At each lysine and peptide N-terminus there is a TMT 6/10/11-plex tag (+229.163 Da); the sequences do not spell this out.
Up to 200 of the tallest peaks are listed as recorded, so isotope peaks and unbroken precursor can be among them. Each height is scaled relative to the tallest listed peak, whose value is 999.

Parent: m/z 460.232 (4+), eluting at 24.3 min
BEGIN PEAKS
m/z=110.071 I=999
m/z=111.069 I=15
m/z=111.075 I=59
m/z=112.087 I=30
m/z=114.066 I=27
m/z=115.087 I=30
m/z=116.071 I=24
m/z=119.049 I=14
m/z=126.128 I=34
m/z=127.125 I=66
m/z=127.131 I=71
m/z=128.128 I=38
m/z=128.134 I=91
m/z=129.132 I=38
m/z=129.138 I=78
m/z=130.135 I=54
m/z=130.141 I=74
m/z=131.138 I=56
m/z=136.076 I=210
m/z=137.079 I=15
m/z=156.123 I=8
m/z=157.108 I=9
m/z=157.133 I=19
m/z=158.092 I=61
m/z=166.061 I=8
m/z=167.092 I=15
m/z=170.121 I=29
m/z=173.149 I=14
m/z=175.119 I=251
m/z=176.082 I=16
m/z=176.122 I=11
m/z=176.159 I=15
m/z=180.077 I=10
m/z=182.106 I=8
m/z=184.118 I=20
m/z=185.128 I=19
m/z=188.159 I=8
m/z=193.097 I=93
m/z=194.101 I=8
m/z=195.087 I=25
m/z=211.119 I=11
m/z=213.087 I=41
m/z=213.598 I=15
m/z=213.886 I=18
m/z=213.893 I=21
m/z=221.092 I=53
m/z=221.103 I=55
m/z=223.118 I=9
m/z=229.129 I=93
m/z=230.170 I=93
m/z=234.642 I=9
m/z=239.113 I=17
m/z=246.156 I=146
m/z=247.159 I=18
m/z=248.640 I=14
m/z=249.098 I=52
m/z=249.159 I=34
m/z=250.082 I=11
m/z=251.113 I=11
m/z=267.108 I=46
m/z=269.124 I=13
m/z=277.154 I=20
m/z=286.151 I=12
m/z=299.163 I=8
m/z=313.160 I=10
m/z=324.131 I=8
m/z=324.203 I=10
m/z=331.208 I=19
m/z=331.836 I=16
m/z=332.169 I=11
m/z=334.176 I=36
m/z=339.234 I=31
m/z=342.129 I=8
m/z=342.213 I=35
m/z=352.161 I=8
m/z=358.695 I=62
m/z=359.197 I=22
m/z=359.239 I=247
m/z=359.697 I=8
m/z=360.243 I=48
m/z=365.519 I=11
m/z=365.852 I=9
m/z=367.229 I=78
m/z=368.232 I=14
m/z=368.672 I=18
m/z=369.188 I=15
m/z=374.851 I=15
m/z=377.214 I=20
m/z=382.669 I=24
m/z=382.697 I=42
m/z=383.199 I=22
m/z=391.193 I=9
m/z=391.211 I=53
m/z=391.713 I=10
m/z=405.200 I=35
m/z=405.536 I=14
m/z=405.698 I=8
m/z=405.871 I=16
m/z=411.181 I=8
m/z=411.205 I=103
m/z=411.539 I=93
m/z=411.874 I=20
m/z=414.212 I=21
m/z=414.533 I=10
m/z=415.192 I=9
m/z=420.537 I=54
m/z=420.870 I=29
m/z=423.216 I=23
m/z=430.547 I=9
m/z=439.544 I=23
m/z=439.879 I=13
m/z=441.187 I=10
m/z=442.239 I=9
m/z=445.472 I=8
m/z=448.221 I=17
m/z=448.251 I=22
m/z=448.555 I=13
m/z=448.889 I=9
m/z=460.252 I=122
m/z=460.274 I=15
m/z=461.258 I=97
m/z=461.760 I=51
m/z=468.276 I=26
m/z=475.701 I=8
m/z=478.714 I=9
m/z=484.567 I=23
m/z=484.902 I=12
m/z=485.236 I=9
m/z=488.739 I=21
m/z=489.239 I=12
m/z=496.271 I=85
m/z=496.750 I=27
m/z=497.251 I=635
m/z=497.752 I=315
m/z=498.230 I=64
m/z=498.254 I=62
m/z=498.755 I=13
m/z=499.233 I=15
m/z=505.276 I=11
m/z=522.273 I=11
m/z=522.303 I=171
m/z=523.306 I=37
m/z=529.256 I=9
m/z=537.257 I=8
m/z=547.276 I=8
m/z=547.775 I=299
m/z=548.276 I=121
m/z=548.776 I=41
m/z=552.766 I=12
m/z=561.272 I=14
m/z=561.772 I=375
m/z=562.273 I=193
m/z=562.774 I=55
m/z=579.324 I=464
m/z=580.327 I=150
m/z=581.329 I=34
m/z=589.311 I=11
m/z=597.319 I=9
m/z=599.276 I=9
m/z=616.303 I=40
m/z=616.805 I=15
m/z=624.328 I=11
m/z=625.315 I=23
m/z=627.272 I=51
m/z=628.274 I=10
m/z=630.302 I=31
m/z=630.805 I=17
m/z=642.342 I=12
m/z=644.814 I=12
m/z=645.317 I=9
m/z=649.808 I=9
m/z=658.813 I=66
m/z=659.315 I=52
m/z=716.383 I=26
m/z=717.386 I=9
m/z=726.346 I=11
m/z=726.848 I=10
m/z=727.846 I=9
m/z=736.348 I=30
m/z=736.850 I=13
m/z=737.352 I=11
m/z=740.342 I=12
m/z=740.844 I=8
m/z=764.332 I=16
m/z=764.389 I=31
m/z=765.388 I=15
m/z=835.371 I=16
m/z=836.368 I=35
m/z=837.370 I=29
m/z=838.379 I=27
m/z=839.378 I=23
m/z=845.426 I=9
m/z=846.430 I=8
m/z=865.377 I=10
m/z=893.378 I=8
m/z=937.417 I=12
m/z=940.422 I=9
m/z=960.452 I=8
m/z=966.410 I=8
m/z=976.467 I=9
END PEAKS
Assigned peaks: 110.07 immonium H | 111.08 immonium H isotope | 112.09 immonium R-NH3 | 126.13 reporter | 127.13 reporter | 127.13 reporter | 128.13 reporter | 128.13 reporter | 129.13 reporter | 129.14 reporter | 130.14 reporter | 130.14 reporter | 131.14 reporter | 136.08 immonium Y | 137.08 immonium Y isotope | 157.11 y1-H2O | 157.13 int. IA-CO | 158.09 y1-NH3 | 167.09 int. HG-CO | 175.12 y1 | 176.12 y1 isotope | 184.12 b1++ | 185.13 int. IA | 193.10 int. GY-CO | 194.10 int. GY-CO isotope | 195.09 int. HG | 213.09 int. PD | 221.09 int. GY | 229.13 y2-NH3 | 230.17 cleaved tag | 239.11 int. EH-CO | 246.16 y2 | 247.16 y2 isotope | 248.64 b2++ | 249.10 int. EH-H2O | 249.16 int. YI-CO | 267.11 int. EH | 277.15 int. YI | 286.15 int. ER | 313.16 b3++ | 324.13 int. EHG | 331.84 b6+++ | 332.17 b6+++ isotope | 334.18 int. GYI | 339.23 a1 | 342.13 int. PDE | 342.21 y3-NH3 | 358.70 y6++ | 359.20 y6++ isotope | 359.24 y3 | 359.70 y6++ 2nd isotope | 360.24 y3 isotope | 367.23 b1 | 368.23 b1 isotope | 369.19 int. RPD | 374.85 b7+++ | 382.70 b4-NH3++ | 383.20 b4-NH3++ isotope | 391.21 b4++ | 391.71 b4++ isotope | 414.21 y7-H2O++ | 415.19 int. EER | 420.54 b8+++ | 420.87 b8+++ isotope | 423.22 y7++ | 439.54 b9+++ | 439.88 b9+++ isotope | 448.22 y11+++ | 448.56 y11+++ isotope | 448.89 y11+++ 2nd isotope | 468.28 a2 | 488.74 b6-NH3++ | 489.24 b6-NH3++ isotope | 496.27 b2 | 497.25 b6++ | 497.75 b6++ isotope | 498.23 int. ERPD | 498.25 b6++ 2nd isotope | 498.76 b6++ 3rd isotope | 499.23 int. ERPD isotope | 505.28 y4-NH3 | 522.30 y4 | 523.31 y4 isotope | 529.26 y9++ | 552.77 b7-H2O++ | 561.77 b7++ | 562.27 b7++ isotope | 562.77 b7++ 2nd isotope | 579.32 y5 | 580.33 y5 isotope | 581.33 y5 2nd isotope | 597.32 a3 | 625.32 b3 | 630.30 b8++ | 630.81 b8++ isotope | 649.81 b9-H2O++ | 658.81 b9++ | 659.32 b9++ isotope | 716.38 y6 | 717.39 y6 isotope | 736.35 y12++ | 736.85 y12++ isotope | 737.35 y12++ 2nd isotope | 740.34 b10++ | 740.84 b10++ isotope | 764.39 b4-NH3 | 765.39 b4-NH3 isotope | 845.43 y7 | 846.43 y7 isotope | 960.45 y8 | 976.47 b6-NH3
Possible peptides:
#1 HEERPDEHGYIAR	99%
Modified residues: only the fixed ones
Theoretical neutral mass: 1836.9070 Da
Matched intensity: 77%
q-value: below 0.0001
Protein: Heat shock protein beta-6 (HSPB6, A0A3Q2HPI8)
Order not shown by the fragments: none

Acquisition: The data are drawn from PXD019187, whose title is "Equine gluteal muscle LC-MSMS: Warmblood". The specimen is from Equus caballus. Conditions of this sample: strain: Warmblood; material: gluteus medius muscle; mixed groups: myofibrillar myopathy and control horses in one TMT10 set; extract: RIPA buffer protein extract, tryptic peptides. Proteins were subjected to digestion with trypsin. For these measurements the instrument was Q Exactive HF.